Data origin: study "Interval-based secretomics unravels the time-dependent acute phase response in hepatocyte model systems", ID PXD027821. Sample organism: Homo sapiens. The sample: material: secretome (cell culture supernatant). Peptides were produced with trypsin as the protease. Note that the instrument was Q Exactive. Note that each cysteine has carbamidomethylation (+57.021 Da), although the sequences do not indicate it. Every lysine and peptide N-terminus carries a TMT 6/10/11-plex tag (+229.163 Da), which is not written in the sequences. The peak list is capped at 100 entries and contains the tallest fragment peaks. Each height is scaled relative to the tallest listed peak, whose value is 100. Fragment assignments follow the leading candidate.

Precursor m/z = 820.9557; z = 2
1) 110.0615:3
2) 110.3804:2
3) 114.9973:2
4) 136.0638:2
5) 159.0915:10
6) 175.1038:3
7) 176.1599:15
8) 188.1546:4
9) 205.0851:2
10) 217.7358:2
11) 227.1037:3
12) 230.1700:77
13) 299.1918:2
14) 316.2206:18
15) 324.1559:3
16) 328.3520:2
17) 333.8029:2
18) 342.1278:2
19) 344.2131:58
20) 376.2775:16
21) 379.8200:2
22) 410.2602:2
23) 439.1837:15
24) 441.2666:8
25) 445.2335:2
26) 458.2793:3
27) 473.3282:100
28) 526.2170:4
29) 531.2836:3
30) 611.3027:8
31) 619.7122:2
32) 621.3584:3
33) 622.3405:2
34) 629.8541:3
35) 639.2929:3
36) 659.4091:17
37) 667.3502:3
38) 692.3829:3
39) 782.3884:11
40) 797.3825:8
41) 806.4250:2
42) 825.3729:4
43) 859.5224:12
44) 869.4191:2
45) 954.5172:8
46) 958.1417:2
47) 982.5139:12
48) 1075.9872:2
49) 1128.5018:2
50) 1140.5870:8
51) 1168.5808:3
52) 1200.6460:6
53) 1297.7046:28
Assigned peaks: 376.2775 is y1, 473.3282 is y2, 659.4091 is y3, 859.5224 is y5, 1200.6460 is y8, 1297.7046 is y9, 344.2131 is b1, 441.2666 is b2, 782.3884 is b5, 869.4191 is b6, 982.5139 is b7, 1168.5808 is b8, 316.2206 is a1, 1140.5870 is a8, 227.1037 is int PE, 324.1559 is int PPE, 342.1278 is int PED, 439.1837 is int PPED, 526.2170 is int PPEDS, 159.0915 is W immonium, 230.1700 is tag ion
Top candidate: NPPEDSLWPK (confidence 0.99)
Theoretical neutral mass: 1639.8976 Da
Precursor mass error: -0.4 ppm
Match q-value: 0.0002
Organism: Homo sapiens
Precursor neutral mass: 1639.897 Da
Order not shown by the fragments: P3-D5